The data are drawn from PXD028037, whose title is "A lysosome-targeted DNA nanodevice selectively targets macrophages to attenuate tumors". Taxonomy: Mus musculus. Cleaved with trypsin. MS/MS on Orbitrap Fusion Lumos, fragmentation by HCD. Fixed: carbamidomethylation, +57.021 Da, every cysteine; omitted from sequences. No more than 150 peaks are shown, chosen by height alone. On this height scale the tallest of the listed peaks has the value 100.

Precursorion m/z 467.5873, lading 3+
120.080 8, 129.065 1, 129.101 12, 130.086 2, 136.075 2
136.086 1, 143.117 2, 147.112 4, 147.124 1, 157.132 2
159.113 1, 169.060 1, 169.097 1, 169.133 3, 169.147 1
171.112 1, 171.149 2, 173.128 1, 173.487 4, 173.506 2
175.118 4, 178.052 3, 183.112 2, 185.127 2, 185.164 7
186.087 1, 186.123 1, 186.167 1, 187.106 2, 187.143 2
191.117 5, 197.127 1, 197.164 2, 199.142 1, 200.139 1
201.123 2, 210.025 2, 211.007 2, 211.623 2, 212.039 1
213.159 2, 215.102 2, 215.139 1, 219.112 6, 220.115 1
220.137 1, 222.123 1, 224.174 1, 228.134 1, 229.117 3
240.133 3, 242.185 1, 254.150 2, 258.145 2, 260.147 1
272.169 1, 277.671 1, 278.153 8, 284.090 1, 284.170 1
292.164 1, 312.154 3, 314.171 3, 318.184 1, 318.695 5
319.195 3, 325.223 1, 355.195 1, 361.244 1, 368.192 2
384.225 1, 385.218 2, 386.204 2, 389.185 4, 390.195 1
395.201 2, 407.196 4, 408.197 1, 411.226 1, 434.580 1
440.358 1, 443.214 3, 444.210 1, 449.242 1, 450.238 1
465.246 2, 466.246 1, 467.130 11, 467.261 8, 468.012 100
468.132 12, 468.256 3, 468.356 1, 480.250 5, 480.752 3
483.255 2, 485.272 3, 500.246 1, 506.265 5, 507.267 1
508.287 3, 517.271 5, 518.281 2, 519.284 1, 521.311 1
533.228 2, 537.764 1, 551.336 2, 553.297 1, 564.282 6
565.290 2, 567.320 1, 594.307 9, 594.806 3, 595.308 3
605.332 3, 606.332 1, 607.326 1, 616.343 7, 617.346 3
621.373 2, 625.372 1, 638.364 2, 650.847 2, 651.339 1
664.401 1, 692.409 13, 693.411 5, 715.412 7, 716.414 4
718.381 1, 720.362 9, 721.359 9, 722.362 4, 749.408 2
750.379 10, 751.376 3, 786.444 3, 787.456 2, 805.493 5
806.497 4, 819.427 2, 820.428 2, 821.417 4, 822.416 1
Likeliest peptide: EKQVPVDVVEMK 0.99
Modified residues: none; Monoisotopic mass: 1399.7381 Da; Measured neutral mass: 1399.740 Da; Order not fixed by the main ion series: E1-K2
Peak annotations: 129.101 is y1-H2O | 720.362 is y6 | 278.153 is y2 | 506.265 is y4 | 147.112 is y1 | 389.185 is y3-H2O | 407.196 is y3 | 605.332 is y5 | 485.272 is b4 | 240.133 is b2-H2O | 130.086 is y1-NH3 | 386.204 is b3 | 368.192 is b3-H2O | 258.145 is b2 | 819.427 is y7 | 553.297 is b10-H2O^2+ | 606.332 is y5 iso1 | 507.267 is y4 iso1 | 408.197 is y3 iso1